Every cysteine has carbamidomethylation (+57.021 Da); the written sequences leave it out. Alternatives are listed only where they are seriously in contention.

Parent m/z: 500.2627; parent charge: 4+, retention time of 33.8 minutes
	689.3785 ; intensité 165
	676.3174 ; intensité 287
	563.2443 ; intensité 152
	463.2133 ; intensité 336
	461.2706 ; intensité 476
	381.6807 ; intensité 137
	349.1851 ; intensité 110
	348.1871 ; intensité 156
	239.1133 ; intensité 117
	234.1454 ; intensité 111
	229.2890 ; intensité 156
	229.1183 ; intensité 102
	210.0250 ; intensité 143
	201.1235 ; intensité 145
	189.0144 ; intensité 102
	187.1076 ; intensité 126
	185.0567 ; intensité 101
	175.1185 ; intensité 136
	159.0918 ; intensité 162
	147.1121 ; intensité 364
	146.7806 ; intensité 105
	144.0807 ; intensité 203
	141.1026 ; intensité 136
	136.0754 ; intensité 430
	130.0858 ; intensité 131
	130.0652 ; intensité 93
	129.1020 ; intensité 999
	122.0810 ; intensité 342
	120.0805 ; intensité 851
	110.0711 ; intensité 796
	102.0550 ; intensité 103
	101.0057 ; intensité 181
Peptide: THGVTHEYLLSADLINSK
Chance of being right: 0.90
Mods: none
Monoisotopic mass: 1997.0218 Da
Precursor mass error: -0.1 ppm
Share of listed intensity explained: 57%
Backbone bonds with an ion: 8 of 17
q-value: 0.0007
Observed mass: 1997.022 Da
Assigned peaks: 147.1121 = y1; 234.1454 = y2; 348.1871 = y3; 461.2706 = y4; 689.3785 = y6; 239.1133 = b2; 381.6807 = b7 2+; 463.2133 = b8 2+; 129.1020 = y1-H2O; 130.0858 = y1-NH3; 201.1235 = VT internal; 229.1183 = DL internal; 102.0550 = imm. E; 110.0711 = imm. H; 136.0754 = imm. Y

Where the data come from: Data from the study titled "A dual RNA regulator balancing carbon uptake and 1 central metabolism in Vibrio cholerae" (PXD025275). Biological source: Vibrio cholerae O1 biovar El Tor str. N16961. Sample conditions: material: cell lysate immunoprecipitate; genotype: wild type with empty vector control; treatment: anti-FLAG pull-down; medium: LB; time: mid-log phase. enzyme=trypsin. Data were collected with HCD fragmentation on Q Exactive Plus.